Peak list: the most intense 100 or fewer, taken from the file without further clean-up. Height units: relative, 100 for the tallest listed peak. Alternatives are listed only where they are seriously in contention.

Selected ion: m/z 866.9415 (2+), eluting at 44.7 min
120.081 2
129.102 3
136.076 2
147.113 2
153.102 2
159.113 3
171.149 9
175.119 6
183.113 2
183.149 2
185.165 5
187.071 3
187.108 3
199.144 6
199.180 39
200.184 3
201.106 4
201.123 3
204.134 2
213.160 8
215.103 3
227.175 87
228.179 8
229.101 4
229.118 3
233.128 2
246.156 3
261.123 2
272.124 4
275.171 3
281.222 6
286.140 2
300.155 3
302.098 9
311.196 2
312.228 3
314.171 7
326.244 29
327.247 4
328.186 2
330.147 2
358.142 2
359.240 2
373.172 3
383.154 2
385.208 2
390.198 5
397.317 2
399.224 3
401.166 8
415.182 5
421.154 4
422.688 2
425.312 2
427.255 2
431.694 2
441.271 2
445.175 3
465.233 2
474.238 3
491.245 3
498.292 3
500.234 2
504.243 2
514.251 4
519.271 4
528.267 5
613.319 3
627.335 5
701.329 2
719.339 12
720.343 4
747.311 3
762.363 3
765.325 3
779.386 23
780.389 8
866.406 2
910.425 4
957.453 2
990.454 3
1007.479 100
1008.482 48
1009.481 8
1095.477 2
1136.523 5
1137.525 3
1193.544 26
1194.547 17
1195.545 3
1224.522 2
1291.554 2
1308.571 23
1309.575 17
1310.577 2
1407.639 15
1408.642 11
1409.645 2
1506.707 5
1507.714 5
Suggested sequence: ILVVDGEPMPYC[+57.0215]LAR [near certain, 99%]
Mods: carbamidomethylation on C12
Formula: C77H125N19O22S2
Precursor mass error: -0.2 ppm
Matched intensity: 82%
Backbone bonds with an ion: 12 of 14
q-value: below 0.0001
Source protein: Glutathione synthetase (gshB, B6EMV4)
Residues: 221-235
Protein's organism: Aliivibrio salmonicida
Precursor neutral mass: 1731.868 Da
Stretches of unproven order: P10-Y11
Interpreted peaks: 175.119: y1, 246.156: y2, 359.240: y3, 519.271: y4, 779.386: y6, 910.425: y7, 1007.479: y8, 504.243: y8++, 1136.523: y9, 1193.544: y10, 1308.571: y11, 1407.639: y12, 1506.707: y13, 227.175: b2, 326.244: b3, 425.312: b4, 762.363: y6-NH3, 990.454: y8-NH3, 1291.554: y11-NH3, 199.180: a2, 397.317: a4, 171.149: int. VV-CO, 185.165: int. LV-CO, 187.071: int. GE, 187.108: int. VD-CO, 199.144: int. VV, 201.106: int. PM-CO, 213.160: int. LV, 215.103: int. VD, 229.101: int. PM, 233.128: int. PY-CO, 261.123: int. PY, 272.124: int. VDG, 302.098: int. DGE, 312.228: int. LVV, 314.171: int. VVD, 358.142: int. EPM, 401.166: int. VDGE, 421.154: int. PYC[+57.0215], 427.255: int. LVVD, 136.076: Imm-Y, 200.184: a2 isotope, 228.179: b2 isotope, 327.247: b3 isotope, 780.389: y6 isotope, 1008.482: y8 isotope, 1009.481: y8 2nd isotope, 1137.525: y9 isotope, 1194.547: y10 isotope, 1195.545: y10 2nd isotope, 1309.575: y11 isotope, 1310.577: y11 2nd isotope, 1408.642: y12 isotope, 1409.645: y12 2nd isotope, 1507.714: y13 isotope

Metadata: The specimen is from Aliivibrio salmonicida LFI1238. Sample details: strain: LFI1238; medium: minimal medium with 1% beta-chitin as sole carbon source; time: mid-exponential phase. Proteins were proteolysed with trypsin. MS2 spectra: HCD, acquired on Q Exactive.